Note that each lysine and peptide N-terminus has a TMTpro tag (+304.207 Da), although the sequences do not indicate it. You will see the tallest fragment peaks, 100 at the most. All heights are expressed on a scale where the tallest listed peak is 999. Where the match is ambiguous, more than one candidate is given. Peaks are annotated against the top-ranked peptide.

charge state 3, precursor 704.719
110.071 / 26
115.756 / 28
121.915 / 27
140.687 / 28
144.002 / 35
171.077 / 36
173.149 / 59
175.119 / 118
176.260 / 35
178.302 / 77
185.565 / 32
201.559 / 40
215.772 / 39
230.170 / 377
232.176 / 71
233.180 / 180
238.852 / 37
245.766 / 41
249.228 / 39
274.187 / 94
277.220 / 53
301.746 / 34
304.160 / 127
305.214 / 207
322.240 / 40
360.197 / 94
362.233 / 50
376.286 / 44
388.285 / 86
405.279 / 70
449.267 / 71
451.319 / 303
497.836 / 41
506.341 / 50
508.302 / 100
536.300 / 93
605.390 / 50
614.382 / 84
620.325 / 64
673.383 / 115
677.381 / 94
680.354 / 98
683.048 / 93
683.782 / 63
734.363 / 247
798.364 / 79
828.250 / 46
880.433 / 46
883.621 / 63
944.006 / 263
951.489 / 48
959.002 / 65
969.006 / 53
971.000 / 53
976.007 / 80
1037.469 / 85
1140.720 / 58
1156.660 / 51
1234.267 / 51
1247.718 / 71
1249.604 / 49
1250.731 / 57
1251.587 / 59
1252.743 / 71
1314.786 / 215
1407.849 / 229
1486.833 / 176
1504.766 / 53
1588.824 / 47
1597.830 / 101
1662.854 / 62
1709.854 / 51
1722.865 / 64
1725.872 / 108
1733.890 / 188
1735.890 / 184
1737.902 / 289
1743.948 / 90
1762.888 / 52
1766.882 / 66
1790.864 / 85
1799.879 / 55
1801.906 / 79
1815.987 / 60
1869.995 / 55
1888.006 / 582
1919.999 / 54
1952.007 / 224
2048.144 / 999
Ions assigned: y1 451.32; y2 883.62; y3(2+) 506.34; y4 1140.72; y5(2+) 614.38; y6 1314.79; b1 362.23; b2 449.27; b3 536.30; b5 798.36; y10-NH3 1733.89; b5-CH4SO 734.36; b8-CH4SO 1037.47; b10-CH4SO 1597.83; a3 508.30; intact tag 305.21
Likeliest peptide: GSSM[Oxidation]DSSEQKK
How sure: very likely, 90%
Formula: C69[13C]21H153N17[15N]6O31S; Intensity explained: 21%; Bonds covered: 9 of 10; Protein match: Rho GTPase-activating protein 12 (Arhgap12, Q8C0D4); Residues: 607-617; Species: Mus musculus; Stretches of unproven order: M4-D5

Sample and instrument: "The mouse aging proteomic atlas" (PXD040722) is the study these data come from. The material is from Mus musculus. Recorded for this sample: strain: C57BL/6J; genotype: wild type; mixed in run: ages 6, 15, 24 and 30 months. Cleavage enzyme: trypsin. Data were collected on Orbitrap Fusion Lumos.